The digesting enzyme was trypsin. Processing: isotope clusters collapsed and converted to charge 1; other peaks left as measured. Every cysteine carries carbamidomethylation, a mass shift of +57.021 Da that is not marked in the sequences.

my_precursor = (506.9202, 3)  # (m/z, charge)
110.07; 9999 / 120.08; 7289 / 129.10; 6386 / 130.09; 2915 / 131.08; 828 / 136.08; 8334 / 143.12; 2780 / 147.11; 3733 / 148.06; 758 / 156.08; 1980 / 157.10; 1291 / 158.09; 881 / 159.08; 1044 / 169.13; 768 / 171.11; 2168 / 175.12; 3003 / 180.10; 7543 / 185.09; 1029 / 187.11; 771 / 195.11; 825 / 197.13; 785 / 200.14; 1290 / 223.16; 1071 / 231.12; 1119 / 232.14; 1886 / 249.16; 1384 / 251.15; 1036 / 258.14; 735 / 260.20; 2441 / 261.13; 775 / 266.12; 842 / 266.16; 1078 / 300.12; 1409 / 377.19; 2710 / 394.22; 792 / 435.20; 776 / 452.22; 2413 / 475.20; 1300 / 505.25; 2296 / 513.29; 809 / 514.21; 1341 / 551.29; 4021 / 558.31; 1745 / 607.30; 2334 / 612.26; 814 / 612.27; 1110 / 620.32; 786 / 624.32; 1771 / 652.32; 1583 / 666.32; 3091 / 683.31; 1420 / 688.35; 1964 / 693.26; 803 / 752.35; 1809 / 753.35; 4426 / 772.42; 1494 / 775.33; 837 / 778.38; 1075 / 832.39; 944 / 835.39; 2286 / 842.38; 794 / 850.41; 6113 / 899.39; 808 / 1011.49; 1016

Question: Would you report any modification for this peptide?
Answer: Modifications to report: none.

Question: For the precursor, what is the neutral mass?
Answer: Neutral mass: 1517.739 Da; formula: (m/z − 1.00728) × 3.

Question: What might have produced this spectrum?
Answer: {"KHQFQPSDVNYR": "very high, 99%"}

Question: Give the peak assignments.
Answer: 175.12 = y1, 452.22 = y3, 551.29 = y4, 666.32 = y5, 753.35 = y6, 850.41 = y7, 266.16 = b2, 394.22 = b3, 158.09 = y1-NH3, 435.20 = y3-NH3, 832.39 = y7-H2O, 377.19 = b3-NH3, 652.32 = b5-NH3, 157.10 = internal PS-CO, 185.09 = internal PS, 266.12 = internal HQ, 110.07 = imm H, 120.08 = imm F, 136.08 = imm Y

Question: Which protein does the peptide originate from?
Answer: S-methyl-5'-thioadenosine phosphorylase (LOC118269290, A0A9R0DW69, Spodoptera frugiperda), residues 256 to 267; the same sequence is also encoded elsewhere (other genes: 1).

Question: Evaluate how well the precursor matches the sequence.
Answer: The error is +0.8 ppm relative to the theoretical m/z of 506.9198.

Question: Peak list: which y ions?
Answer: y1, y3, y4, y5, y6 and y7.